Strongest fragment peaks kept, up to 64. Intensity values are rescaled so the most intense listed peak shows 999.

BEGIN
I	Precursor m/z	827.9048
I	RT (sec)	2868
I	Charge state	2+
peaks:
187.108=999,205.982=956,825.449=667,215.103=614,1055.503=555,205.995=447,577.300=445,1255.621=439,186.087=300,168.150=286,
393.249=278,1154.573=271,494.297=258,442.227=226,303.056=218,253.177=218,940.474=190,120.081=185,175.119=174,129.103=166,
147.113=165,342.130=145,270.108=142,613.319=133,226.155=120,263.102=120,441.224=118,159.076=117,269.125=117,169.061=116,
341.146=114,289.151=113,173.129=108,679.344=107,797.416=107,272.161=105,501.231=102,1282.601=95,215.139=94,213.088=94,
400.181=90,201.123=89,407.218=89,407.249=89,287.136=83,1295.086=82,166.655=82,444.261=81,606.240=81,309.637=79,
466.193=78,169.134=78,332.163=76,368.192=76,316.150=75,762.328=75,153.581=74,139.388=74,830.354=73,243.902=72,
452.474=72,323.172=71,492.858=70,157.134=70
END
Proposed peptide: DVGQTVDDPYATFVK, 99%
Mods: none
Share of listed intensity explained: 50%
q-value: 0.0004
From protein: Cofilin-1 (CFL1, P23528)
Taxon: Homo sapiens
Precursor neutral mass: 1653.795 Da
Peptide ends: one end was not made by the enzyme
Annotated peaks: a2 187.108 | y7 825.449 | b2 215.103 | y9 1055.503 | y11 1255.621 | internal-GQ 186.087 | y3 393.249 | y10 1154.573 | y4 494.297 | y8 940.474 | imm(F) 120.081 | y1-H2O 129.103 | y1 147.113 | internal-GQT-H2O 269.125 | internal-TV-CO 173.129 | internal-PYATFV 679.344 | b5 501.231 | internal-DP 213.088 | b4 400.181 | internal-TV 201.123 | internal-GQT 287.136 | internal-PYA 332.163 | internal-TVD 316.150 | b8 830.354

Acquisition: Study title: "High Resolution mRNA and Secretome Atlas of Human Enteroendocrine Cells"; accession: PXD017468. The biological material was derived from Homo sapiens. The sample: material: organoid conditioned medium; treatment: forskolin; dose: 10 µM; time: 24 h secretion after 5 days differentiation; extract: 10 kDa filtrate, endogenous peptides. enzyme=trypsin. The instrument in this experiment was Q Exactive HF; ions were fragmented by HCD.